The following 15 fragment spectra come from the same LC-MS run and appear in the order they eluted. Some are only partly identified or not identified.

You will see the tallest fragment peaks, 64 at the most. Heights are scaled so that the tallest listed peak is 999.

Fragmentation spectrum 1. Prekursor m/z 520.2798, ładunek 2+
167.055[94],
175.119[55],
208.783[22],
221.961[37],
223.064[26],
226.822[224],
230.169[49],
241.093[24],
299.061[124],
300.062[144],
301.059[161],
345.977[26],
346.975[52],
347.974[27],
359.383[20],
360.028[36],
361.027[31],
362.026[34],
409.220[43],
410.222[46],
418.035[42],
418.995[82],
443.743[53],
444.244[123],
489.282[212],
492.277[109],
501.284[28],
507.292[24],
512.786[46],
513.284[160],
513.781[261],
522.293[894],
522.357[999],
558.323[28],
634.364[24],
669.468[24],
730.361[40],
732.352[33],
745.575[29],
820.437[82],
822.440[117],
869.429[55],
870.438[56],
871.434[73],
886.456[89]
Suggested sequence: not identified

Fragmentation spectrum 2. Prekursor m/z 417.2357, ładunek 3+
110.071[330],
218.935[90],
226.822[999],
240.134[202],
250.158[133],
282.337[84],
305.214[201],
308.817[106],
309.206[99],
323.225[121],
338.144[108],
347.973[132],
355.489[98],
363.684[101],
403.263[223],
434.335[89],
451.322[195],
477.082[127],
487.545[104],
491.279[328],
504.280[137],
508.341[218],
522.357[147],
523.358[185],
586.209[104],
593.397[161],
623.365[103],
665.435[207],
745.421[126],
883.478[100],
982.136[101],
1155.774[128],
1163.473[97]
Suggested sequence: none found

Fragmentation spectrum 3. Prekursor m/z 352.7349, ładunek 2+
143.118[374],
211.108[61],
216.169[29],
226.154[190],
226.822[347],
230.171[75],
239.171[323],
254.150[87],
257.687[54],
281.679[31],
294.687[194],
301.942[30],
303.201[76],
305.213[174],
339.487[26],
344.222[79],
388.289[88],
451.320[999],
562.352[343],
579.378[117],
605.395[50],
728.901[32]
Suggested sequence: no reliable match

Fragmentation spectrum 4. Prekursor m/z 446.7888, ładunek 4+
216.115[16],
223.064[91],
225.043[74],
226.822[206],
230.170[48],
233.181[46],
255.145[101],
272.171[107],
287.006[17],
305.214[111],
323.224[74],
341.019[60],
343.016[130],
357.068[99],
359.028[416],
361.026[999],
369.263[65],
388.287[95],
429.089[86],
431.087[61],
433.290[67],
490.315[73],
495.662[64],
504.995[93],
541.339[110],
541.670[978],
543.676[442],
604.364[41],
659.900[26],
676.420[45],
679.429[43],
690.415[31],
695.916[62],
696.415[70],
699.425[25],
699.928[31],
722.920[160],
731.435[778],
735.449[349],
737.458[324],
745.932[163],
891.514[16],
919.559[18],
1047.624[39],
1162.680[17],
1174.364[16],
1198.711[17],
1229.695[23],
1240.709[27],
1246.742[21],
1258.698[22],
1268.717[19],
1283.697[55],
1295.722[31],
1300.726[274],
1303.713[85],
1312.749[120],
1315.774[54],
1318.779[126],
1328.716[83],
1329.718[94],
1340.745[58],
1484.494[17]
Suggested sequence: (tmtpro)-K(tmtpro)QNTK(tmtpro)PR [60%]
Marked peaks:
  272.171 y2
  919.559 y5
  1047.624 y6
  369.263 b1++
  433.290 b2++
  490.315 b3++
  504.995 b5+++
  255.145 y2-NH3
  305.214 tag ion

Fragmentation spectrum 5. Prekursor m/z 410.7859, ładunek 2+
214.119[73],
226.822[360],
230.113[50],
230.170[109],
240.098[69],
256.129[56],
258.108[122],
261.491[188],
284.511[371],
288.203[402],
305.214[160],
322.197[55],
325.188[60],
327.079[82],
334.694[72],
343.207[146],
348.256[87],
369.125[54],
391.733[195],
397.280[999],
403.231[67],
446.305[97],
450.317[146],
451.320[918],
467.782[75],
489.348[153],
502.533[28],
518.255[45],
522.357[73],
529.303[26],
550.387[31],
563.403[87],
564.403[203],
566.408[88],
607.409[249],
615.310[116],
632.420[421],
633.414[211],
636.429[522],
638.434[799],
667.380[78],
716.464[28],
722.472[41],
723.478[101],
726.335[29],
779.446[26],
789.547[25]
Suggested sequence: no peptide assigned

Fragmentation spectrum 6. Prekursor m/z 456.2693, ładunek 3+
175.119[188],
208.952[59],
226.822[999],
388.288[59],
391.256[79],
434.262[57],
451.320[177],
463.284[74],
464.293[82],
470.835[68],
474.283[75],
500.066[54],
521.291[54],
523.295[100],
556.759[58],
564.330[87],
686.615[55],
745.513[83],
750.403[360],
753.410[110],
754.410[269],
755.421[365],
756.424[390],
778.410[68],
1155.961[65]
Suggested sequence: no reliable match

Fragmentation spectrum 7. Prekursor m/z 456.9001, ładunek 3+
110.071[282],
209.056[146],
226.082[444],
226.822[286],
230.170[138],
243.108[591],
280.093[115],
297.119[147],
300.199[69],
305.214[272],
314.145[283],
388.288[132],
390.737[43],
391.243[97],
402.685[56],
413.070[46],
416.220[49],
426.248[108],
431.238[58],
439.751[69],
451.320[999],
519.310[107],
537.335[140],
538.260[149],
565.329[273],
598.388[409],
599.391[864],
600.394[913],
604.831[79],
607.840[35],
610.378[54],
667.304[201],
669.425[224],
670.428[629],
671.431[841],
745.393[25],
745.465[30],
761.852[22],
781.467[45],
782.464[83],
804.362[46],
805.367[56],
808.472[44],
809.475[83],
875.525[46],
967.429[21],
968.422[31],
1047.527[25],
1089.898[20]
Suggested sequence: unassigned

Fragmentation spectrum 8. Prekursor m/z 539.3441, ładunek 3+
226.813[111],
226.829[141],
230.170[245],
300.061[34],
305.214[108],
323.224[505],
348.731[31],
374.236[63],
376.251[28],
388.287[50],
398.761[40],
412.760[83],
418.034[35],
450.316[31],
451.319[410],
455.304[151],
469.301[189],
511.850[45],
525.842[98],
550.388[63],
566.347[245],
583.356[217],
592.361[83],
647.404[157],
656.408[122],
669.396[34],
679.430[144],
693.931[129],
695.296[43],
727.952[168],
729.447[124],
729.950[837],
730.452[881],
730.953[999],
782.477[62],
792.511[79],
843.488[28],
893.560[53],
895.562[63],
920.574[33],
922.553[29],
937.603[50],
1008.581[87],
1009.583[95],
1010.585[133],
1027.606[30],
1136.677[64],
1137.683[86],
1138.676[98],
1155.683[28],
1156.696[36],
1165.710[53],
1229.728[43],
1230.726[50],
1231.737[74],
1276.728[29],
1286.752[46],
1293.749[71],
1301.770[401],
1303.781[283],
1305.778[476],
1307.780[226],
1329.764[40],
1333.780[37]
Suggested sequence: not identified

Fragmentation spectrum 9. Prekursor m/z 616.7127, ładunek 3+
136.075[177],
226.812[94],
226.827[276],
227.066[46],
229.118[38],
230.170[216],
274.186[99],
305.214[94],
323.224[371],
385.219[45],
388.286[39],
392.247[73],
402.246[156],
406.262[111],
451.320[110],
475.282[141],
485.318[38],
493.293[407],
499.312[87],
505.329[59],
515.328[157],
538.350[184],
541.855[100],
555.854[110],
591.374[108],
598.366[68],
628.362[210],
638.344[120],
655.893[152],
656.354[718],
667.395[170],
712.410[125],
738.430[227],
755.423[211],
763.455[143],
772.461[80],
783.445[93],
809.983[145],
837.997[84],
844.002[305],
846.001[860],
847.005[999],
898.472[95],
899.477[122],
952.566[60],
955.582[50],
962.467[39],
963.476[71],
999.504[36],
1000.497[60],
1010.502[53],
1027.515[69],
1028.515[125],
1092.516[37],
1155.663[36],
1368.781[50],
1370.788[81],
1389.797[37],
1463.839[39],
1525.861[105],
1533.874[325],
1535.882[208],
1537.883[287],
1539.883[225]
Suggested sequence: unknown
Several fragments fit a peptide of similar m/z: (tmtpro)-TSYVEDANM(ox)LQVR [z=3] - y2 274.186, y3 402.246, b2 493.293, y4 515.328, b3 656.354, b4 755.423, y8 962.467

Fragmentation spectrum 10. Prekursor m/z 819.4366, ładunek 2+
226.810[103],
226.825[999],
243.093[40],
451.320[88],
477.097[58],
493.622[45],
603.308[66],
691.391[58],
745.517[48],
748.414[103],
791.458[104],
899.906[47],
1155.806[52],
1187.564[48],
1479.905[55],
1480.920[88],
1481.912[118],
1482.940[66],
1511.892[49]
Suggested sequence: not identified

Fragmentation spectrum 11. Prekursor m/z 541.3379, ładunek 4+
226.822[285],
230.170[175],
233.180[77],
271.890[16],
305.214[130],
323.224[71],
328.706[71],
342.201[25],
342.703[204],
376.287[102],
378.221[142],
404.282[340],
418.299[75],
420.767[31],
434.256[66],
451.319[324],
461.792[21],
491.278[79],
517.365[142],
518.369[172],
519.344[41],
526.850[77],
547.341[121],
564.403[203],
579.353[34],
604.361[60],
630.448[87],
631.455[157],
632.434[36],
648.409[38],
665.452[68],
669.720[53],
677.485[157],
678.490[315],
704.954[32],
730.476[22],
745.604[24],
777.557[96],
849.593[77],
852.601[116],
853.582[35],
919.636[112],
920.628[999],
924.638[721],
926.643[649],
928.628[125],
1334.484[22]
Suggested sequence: unassigned

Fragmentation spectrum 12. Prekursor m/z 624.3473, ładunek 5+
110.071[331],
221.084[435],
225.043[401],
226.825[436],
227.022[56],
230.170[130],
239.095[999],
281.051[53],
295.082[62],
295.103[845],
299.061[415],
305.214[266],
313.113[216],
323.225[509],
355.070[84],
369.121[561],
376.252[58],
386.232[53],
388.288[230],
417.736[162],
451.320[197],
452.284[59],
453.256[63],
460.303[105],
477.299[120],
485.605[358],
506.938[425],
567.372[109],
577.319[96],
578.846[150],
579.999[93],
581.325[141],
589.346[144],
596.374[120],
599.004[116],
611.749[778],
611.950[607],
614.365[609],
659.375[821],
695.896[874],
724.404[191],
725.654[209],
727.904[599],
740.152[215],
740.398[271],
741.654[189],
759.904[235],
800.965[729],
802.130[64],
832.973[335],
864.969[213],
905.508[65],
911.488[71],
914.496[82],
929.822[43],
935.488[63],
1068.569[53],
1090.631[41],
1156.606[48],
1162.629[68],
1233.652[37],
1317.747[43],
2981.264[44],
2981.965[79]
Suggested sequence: unidentified

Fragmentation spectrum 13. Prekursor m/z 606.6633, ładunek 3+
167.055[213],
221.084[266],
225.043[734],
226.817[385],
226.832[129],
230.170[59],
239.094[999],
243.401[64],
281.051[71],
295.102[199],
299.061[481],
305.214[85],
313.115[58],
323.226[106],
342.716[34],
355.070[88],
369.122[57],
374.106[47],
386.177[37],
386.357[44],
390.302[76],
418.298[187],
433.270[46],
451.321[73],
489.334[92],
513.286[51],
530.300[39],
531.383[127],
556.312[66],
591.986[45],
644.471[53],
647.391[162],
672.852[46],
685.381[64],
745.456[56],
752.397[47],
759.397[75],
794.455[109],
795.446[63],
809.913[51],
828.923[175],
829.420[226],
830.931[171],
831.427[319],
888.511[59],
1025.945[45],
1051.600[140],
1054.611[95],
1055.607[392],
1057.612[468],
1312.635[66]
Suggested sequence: unidentified

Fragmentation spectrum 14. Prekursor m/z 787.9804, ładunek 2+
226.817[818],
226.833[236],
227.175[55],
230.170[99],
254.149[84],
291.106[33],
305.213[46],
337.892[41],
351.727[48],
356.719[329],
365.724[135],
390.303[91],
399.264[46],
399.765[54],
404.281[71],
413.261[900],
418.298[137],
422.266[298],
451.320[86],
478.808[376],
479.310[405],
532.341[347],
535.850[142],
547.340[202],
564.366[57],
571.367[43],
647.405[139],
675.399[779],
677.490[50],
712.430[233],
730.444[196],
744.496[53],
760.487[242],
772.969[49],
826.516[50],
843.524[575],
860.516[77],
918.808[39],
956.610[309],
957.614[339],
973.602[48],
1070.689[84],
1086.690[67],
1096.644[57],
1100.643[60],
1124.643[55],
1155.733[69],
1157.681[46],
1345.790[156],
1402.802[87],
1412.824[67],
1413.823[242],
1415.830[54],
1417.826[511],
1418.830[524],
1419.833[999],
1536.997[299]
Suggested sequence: unknown

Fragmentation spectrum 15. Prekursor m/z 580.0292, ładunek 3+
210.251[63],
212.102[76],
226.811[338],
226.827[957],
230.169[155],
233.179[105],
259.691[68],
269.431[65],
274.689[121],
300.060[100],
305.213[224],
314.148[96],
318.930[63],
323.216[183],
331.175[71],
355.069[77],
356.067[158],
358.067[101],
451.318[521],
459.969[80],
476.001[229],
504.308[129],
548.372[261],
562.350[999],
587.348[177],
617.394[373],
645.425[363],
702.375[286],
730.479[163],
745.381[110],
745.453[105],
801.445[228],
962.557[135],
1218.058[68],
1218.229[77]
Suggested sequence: (tmtpro)-AQLLYSIPPK(tmtpro) [90%]
Precursor mass error: -1.6 ppm | Stretches of unproven order: A1-Q2, Y5-I7
Marked peaks:
  451.318 y1
  548.372 y2
  274.689 y2++
  645.425 y3
  323.216 y3++
  504.308 b2
  617.394 b3
  730.479 b4
  962.557 b6-H2O
  305.213 tag ion

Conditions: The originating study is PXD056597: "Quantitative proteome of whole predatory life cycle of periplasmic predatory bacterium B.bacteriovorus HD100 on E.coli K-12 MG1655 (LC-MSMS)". In terms of species, the sample is from Bdellovibrio bacteriovorus HD100. Recorded for this sample: strain: HD100 and K-12 MG1655; material: cell pellet; genotype: wild type; medium: Ca/HEPES buffer. enzyme=trypsin. The peptides were measured on Orbitrap Fusion Lumos.